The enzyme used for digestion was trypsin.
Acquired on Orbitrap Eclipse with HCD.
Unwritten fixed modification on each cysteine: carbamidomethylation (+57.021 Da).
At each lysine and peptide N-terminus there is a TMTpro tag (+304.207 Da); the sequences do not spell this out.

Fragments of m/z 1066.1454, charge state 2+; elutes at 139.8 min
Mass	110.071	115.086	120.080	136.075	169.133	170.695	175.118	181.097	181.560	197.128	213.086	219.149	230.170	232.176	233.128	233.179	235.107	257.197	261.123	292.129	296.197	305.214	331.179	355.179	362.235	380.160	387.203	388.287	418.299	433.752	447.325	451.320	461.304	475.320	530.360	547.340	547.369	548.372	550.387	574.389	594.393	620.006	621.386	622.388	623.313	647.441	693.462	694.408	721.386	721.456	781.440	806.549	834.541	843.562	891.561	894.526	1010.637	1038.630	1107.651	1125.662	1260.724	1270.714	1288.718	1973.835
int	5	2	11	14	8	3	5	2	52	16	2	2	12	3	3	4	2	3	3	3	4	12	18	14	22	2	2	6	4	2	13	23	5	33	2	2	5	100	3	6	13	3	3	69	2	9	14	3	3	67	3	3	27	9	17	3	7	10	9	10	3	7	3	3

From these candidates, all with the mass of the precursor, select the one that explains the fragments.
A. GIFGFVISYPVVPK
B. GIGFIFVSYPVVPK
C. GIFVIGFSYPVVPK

It is C, GIFVIGFSYPVVPK. Matched b and y ions by option: 11 for A, 10 for B and 13 for C.

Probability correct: 99%
Fragment assignments: 451.320 y1, 548.372 y2, 647.441 y3, 843.562 y5, 362.235 b1, 475.320 b2, 622.388 b3, 721.456 b4, 834.541 b5, 891.561 b6, 1038.630 b7, 1125.662 b8, 1288.718 b9, 530.360 y2-H2O, 1107.651 b8-H2O, 1270.714 b9-H2O, 447.325 a2, 594.393 a3, 693.462 a4, 806.549 a5, 1010.637 a7, 1260.724 a9, 169.133 internal PV-CO, 197.128 internal PV, 233.128 internal YP-CO, 235.107 internal FS, 261.123 internal YP, 292.129 internal GFS, 296.197 internal PVV, 120.080 Imm-F, 136.075 Imm-Y, 305.214 cleaved tag